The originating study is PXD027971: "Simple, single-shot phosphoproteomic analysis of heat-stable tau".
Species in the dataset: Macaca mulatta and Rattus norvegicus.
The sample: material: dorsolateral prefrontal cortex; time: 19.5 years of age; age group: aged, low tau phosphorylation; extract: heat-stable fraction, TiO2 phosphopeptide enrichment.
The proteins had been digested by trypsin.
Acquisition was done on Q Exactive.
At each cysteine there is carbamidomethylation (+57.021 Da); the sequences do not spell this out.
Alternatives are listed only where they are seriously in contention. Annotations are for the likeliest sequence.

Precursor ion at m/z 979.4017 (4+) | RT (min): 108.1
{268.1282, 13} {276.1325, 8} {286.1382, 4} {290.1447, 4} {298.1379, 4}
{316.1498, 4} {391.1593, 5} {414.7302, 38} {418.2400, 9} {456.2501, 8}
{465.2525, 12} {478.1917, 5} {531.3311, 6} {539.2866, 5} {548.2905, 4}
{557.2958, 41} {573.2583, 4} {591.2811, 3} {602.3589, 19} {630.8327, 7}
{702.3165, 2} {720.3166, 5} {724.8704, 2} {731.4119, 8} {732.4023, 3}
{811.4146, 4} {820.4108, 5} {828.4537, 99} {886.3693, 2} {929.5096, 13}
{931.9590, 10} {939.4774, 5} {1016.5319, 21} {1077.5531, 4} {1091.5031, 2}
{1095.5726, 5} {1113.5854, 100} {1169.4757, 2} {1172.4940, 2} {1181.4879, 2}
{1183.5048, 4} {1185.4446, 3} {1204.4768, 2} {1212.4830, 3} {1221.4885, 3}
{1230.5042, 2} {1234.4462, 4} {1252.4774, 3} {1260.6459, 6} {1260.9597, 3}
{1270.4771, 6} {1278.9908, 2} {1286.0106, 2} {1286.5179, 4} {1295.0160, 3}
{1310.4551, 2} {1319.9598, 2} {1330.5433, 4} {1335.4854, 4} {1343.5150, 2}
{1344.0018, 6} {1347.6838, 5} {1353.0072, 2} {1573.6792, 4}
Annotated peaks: 290.14 is y2 +DR; 418.24 is y3 +K; 602.36 is y5 +AI; 828.45 is y7 +PE; 414.73 is y7²⁺; 929.51 is y8 +T; 465.25 is y8²⁺; 1016.53 is y9 +S; 1113.59 is y10 +P; 557.30 is y10²⁺; 1260.65 is y11 +F; 630.83 is y11²⁺; 1347.68 is y12 +S; 724.87 is y13²⁺ +T; 1286.52 is y33³⁺; 276.13 is b3 +GFA; 391.16 is b4 +D; 478.19 is b5 +S; 720.32 is b7 +LE; 456.25 is y8-H2O²⁺; 1095.57 is y10-H2O; 548.29 is y10-H2O²⁺; 573.26 is b6-H2O; 1183.50 is b11-NH3; 1278.99 is b23-H3PO4²⁺; 268.13 is int. PST-H2O; 286.14 is int. PST; 298.14 is int. PEA; 316.15 is int. DSL
Proposed peptide: GFADSLEQTNHEKDS[Phospho]ESS[Phospho]NDDTSFPSTPEAIKDR
Chance of being right: 25%
Could also be: GFADSLEQTNHEKDS[Phospho]ES[Phospho]SNDDTSFPSTPEAIKDR (20%); GFADSLEQTNHEKDSES[Phospho]S[Phospho]NDDTSFPSTPEAIKDR (20%); GFADSLEQT[Phospho]NHEKDSES[Phospho]SNDDTSFPSTPEAIKDR (10%)
Positional isomers that this scan does not fully resolve.